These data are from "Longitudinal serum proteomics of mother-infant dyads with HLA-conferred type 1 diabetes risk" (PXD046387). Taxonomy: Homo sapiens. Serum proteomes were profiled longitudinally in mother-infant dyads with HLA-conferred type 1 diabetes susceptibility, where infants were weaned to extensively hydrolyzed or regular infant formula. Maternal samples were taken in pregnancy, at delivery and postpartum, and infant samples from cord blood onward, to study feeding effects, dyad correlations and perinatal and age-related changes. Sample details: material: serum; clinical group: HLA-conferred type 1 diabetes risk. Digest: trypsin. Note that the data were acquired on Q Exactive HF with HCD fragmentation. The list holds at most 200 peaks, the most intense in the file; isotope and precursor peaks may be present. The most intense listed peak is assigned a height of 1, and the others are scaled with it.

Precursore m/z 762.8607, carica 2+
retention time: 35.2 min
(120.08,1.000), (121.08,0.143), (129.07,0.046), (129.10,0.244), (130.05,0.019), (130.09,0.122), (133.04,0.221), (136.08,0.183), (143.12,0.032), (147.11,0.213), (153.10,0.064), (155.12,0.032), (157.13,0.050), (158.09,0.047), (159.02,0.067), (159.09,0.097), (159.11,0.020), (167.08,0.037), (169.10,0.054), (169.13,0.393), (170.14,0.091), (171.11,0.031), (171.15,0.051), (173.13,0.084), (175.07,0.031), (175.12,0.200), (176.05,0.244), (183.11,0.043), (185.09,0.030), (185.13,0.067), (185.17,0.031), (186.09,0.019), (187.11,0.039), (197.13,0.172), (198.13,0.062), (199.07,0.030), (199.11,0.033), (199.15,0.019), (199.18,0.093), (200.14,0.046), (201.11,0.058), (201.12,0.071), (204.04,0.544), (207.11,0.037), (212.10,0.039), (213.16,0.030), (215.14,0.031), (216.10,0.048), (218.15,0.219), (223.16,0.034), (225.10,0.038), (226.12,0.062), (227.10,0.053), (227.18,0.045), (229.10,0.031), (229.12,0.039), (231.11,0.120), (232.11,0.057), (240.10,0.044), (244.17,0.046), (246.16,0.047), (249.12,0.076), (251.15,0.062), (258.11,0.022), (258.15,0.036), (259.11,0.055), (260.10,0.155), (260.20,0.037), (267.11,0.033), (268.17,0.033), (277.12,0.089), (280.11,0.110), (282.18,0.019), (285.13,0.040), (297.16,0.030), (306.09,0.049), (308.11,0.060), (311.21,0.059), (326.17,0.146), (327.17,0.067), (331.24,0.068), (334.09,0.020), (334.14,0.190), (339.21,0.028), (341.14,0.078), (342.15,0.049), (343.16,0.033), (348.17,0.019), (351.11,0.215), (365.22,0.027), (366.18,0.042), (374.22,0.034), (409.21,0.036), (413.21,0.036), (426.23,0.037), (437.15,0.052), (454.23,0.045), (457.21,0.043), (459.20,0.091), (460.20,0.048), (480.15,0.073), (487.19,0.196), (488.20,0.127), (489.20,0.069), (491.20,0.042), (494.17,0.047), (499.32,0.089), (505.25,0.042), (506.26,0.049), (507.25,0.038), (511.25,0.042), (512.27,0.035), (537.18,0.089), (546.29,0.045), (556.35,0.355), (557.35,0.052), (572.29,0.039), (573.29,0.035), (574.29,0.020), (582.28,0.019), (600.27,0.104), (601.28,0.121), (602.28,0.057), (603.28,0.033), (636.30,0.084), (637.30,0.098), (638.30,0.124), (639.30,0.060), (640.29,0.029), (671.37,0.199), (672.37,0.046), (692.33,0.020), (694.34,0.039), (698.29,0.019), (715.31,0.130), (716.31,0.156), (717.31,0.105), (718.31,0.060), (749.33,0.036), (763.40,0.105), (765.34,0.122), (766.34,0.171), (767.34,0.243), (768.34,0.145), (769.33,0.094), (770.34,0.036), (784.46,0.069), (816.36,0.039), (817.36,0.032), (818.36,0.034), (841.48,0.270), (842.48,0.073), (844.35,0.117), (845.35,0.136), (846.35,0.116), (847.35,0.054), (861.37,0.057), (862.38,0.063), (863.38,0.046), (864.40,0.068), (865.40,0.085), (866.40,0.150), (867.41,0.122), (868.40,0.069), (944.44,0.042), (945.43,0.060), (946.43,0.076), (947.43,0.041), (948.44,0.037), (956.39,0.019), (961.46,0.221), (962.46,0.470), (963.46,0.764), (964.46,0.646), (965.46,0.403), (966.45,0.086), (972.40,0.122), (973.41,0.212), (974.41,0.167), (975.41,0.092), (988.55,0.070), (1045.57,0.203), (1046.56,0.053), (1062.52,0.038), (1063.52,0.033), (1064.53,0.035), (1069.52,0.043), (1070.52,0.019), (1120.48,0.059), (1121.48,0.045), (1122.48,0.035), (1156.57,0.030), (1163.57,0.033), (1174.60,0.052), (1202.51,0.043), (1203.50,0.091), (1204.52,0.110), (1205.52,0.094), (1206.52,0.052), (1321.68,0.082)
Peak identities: 147.11 = y1 | 218.15 = y2 | 331.24 = y3 | 499.32 = y5 | 556.35 = y6 | 671.37 = y7 | 784.46 = y8 | 841.48 = y9 | 988.55 = y10 | 1045.57 = y11 | 1174.60 = y12 | 1321.68 = y13 | 204.04 = b1 | 351.11 = b2 | 480.15 = b3 | 537.18 = b4 | 129.10 = y1-H2O | 130.09 = y1-NH3 | 200.14 = y2-H2O | 201.12 = y2-NH3 | 176.05 = a1 | 226.12 = GPA internal | 282.18 = PAI internal | 334.14 = FEG internal | 341.14 = DGPA internal | 120.08 = imm. F | 133.04 = imm. C(cam) | 121.08 = imm. F 13C | 557.35 = y6 13C | 672.37 = y7 13C | 842.48 = y9 13C
Best candidate: [+43.0058]-C[+57.0215]FEGFGIDGPAIAK (0.90)
Modified residues: carbamylation on the N-terminus and carbamidomethylation on C1
Calculated mass: 1523.7079 Da
Mass error: -0.7 ppm
Explained intensity: 29%
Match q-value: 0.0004
Protein match: Complement factor H (CFH, P08603)
Position in protein: 959-972
Species: Homo sapiens
Precursor neutral mass: 1523.707 Da
Residues whose order the peaks leave open: P10-A11